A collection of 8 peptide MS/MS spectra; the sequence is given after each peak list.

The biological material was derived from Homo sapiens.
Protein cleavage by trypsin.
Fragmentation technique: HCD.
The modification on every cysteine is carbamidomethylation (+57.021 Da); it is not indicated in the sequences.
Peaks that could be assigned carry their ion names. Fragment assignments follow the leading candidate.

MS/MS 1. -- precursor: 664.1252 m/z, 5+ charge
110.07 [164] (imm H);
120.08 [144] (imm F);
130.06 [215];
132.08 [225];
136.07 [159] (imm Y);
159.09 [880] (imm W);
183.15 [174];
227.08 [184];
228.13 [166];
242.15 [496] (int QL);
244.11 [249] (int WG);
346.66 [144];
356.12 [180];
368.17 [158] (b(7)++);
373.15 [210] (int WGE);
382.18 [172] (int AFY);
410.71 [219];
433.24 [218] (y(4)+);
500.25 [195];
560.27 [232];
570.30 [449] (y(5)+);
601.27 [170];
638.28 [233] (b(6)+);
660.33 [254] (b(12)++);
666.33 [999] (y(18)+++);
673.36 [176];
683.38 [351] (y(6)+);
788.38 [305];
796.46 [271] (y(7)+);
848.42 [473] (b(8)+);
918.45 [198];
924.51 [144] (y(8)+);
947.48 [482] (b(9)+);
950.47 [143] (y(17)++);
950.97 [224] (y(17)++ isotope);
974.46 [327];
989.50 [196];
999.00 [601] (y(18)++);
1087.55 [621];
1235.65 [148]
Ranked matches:
1. VDHQTGPIVWGEPGTNGQHAFYQLIHQGTK isolated at M+1: strong

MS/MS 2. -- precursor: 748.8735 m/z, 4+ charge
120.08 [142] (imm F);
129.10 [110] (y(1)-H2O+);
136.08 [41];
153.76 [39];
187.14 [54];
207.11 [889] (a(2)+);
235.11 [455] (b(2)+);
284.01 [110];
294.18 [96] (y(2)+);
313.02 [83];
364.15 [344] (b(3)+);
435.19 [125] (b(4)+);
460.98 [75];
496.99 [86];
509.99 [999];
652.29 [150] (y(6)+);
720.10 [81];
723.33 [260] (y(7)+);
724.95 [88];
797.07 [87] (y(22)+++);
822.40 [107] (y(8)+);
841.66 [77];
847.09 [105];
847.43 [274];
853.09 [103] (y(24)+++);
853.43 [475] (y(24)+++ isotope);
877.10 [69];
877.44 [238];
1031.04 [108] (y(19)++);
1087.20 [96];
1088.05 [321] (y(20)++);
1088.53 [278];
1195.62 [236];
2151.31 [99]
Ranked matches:
1. SFEAPATINSASLHPEKEFLVAGGEDFK isolated at M+1: strong

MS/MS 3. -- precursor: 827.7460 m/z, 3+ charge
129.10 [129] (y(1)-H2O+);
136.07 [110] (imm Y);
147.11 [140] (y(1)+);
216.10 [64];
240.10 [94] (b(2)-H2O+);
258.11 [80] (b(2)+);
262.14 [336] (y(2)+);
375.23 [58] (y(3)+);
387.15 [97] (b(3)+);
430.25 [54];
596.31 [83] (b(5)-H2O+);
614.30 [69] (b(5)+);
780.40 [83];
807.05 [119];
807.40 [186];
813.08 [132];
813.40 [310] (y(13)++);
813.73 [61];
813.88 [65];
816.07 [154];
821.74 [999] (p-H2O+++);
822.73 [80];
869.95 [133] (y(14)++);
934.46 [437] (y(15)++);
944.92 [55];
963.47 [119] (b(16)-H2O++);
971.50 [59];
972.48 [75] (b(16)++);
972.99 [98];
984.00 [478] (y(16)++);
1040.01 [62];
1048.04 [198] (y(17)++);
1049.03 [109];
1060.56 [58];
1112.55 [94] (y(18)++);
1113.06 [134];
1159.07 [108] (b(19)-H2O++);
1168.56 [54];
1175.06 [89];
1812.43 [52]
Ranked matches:
1. [+42.0106]-TNEKVELQELNDRFANYIDK: very strong

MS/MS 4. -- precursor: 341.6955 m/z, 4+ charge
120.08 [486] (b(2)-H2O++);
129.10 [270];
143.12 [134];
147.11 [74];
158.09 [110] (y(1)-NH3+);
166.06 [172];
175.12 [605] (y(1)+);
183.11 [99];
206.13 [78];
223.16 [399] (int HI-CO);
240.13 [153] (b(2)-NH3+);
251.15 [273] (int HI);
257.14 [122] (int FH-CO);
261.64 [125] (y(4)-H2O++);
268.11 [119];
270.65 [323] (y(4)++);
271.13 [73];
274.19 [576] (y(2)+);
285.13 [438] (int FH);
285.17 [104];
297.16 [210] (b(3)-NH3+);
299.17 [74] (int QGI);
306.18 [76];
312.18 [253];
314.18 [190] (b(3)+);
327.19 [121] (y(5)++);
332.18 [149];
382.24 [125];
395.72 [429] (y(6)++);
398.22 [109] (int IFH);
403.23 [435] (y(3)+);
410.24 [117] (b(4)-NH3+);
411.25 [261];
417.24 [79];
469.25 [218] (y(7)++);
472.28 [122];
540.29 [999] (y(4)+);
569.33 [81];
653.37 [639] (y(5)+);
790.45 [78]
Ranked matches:
1. KQGIFHIHEVR: very strong

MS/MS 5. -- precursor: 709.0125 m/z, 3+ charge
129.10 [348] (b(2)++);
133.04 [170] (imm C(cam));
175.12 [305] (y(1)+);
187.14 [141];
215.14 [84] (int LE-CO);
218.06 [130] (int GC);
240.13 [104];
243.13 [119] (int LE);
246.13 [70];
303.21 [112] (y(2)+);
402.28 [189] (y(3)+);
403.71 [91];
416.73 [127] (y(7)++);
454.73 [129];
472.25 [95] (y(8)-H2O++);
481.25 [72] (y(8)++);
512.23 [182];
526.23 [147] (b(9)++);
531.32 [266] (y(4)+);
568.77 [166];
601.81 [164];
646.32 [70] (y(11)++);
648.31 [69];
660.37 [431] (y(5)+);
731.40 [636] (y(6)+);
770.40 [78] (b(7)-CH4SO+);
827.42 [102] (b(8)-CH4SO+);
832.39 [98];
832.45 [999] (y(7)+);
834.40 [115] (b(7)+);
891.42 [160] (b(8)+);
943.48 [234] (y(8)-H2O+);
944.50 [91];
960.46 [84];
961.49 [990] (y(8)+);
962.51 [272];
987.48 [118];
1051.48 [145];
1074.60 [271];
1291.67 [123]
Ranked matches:
1. KKM[+15.9949]EDSVGCLETAEEVKR: very strong

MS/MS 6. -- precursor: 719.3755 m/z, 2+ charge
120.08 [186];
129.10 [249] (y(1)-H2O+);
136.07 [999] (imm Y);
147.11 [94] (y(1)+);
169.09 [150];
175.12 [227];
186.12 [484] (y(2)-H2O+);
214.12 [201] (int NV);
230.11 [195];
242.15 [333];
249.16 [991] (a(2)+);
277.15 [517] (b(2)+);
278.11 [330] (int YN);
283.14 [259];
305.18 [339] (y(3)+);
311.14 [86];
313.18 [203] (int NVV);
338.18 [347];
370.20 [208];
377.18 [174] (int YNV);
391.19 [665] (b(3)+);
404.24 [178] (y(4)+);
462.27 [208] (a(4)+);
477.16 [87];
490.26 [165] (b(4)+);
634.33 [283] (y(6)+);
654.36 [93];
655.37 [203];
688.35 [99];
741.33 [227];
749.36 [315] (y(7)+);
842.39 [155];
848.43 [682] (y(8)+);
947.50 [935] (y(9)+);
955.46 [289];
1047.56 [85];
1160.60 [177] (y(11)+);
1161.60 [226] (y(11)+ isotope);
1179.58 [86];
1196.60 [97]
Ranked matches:
1. LYNVVVDTEVTGK isolated at M+1: strong

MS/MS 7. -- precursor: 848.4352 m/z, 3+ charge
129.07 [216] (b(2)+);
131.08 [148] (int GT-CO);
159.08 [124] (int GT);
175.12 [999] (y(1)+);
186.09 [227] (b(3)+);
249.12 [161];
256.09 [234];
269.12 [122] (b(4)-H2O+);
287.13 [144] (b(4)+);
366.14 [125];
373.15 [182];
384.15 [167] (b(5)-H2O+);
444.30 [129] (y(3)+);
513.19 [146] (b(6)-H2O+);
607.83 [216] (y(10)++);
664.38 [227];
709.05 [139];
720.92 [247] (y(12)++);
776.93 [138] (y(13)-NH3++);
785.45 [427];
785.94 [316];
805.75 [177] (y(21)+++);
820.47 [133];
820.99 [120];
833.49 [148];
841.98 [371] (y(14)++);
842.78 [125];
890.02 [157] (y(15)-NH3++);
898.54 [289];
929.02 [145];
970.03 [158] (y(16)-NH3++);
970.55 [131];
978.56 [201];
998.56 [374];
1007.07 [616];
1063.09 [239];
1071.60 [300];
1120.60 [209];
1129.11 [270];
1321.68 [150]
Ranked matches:
1. GAGTDEGCLIEILASRTPEEIRR: strong

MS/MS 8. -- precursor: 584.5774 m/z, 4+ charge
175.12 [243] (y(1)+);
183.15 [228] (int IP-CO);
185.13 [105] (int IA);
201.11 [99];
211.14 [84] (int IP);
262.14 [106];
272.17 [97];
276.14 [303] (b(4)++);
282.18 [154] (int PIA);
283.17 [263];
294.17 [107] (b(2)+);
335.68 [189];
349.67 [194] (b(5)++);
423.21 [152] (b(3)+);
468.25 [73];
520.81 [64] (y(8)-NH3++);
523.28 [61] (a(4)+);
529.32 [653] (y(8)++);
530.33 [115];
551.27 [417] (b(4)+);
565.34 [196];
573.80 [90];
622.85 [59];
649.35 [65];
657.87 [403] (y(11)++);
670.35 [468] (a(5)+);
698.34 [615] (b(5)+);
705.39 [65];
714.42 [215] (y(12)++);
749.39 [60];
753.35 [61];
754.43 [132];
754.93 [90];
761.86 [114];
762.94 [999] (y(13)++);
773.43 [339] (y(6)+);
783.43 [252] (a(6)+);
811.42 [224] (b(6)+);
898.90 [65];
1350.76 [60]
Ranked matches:
1. RHEQFIPIAADKRPPKFER: very strong